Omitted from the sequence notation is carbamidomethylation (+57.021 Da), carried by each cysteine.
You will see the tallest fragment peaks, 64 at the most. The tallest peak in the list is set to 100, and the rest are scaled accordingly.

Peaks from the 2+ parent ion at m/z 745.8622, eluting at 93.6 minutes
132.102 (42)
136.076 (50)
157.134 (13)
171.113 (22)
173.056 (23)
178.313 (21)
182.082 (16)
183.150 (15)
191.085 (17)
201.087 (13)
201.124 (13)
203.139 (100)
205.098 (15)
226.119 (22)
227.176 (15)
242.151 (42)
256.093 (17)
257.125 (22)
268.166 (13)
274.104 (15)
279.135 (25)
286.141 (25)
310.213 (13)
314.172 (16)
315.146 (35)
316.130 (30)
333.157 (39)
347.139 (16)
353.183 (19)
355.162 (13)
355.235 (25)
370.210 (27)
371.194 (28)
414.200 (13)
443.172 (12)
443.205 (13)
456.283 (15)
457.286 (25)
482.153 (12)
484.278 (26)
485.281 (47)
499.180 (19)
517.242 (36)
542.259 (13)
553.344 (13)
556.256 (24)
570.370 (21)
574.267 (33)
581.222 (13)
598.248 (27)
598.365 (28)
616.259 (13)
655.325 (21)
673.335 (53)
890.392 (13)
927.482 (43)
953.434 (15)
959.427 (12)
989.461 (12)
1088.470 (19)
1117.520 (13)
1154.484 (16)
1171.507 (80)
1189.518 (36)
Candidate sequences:
1. SMQGGLVGNDETVAL (very high, 99%)
Modifications: none | Formula: C61H103N17O24S | Calculated monoisotopic mass: 1489.7083 Da | Explained intensity: 30% | Order taken from the database: S1-Q3, G4-L6, G8-D10
Fragment annotation: y1 = 132.102, y2 = 203.139, b3 = 347.139, b6 = 574.267, b7 = 673.335, b10 = 959.427, b11 = 1088.470, b12 = 1189.518, b5-H2O = 443.172, b6-H2O = 556.256, b7-H2O = 655.325, b12-H2O = 1171.507, a2 = 191.085

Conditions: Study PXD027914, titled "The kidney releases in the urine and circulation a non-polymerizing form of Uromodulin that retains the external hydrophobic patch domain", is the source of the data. Species sampled: Homo sapiens. Experimental condition: method: Orbitrap Fusion Lumos, chymotrypsin digest, EThcD. Proteins were cut into peptides with chymotrypsin. Fragmented by HCD.